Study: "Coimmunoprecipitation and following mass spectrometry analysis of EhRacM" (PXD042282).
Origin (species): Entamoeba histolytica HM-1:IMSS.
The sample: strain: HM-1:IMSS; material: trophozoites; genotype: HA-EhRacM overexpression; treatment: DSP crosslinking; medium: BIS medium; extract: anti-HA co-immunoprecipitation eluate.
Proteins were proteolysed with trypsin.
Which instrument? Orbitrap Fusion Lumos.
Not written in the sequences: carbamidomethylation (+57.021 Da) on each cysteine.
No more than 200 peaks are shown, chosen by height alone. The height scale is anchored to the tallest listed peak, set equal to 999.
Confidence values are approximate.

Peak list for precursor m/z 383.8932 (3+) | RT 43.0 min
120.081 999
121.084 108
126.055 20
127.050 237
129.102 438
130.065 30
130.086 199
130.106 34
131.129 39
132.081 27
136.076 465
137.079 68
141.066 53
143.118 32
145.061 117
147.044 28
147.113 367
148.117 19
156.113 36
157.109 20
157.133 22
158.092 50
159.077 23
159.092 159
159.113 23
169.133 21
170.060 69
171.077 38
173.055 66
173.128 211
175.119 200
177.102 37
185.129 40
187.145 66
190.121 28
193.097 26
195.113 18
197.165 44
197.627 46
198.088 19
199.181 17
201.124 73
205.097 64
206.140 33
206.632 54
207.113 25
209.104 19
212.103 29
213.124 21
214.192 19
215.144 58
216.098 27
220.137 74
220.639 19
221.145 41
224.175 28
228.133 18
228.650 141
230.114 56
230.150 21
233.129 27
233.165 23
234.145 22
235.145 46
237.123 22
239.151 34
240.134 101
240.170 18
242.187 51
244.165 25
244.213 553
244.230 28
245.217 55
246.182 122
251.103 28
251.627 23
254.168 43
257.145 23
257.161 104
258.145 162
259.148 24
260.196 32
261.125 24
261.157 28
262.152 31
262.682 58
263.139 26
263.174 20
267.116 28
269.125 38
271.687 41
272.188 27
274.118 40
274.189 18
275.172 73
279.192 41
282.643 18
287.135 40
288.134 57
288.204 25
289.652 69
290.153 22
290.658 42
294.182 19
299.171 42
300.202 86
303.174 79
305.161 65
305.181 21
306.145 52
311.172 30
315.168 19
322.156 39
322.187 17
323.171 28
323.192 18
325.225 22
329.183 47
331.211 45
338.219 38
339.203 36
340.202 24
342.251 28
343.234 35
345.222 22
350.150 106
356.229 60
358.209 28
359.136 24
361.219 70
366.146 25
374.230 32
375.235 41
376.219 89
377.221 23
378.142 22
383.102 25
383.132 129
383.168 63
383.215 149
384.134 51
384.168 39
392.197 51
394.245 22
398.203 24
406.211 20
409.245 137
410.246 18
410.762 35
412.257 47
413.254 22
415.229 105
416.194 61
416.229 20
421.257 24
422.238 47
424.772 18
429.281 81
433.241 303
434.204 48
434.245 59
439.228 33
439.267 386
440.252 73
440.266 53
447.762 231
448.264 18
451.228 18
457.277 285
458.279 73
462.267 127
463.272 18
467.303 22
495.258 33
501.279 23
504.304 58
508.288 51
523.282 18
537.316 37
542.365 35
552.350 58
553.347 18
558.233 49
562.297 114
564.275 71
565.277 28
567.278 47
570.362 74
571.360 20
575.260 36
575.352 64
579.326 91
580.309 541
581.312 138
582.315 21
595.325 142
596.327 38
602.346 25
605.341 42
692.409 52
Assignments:
- 120.081: imm. F
- 121.084: imm. F 13C
- 129.102: y1-18
- 130.086: y1-17
- 130.106: y1-18 13C
- 147.113: y1
- 148.117: y1 13C
- 214.192: a2
- 220.137: b4-18^2
- 220.639: b4-18^2 13C
- 224.175: b2-18
- 242.187: b2
- 257.161: y2-18
- 258.145: y2-17
- 259.148: y2-17 13C
- 269.125: int. GTQ-18
- 275.172: y2
- 287.135: int. GTQ
- 288.134: int. FGT-18
- 306.145: int. FGT
- 311.172: int. LNT-18
- 329.183: int. LNT
- 338.219: b3-18
- 339.203: b3-17
- 356.229: b3
- 358.209: y3-18
- 376.219: y3
- 377.221: y3 13C
- 415.229: y4-18
- 416.229: y4-18 13C
- 429.281: a4
- 433.241: y4
- 434.204: int. FGTQ
- 434.245: y4 13C
- 439.267: b4-18
- 440.252: b4-17
- 440.266: b4-18 13C
- 457.277: b4
- 458.279: b4 13C
- 542.365: a5
- 552.350: b5-18
- 562.297: y5-18
- 570.362: b5
- 571.360: b5 13C
- 580.309: y5
- 581.312: y5 13C
- 582.315: y5 13C2
Peptide: KLNTIFGTQK
Confidence: almost certain
Other candidates: none
Modifications: none
Theoretical neutral mass: 1148.6554 Da
Mass error: +2.1 ppm
Explained intensity: 41%
Bonds covered: 8 of 9
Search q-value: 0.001
Observed mass: 1148.658 Da
Residues the ladder does not order: K1-L2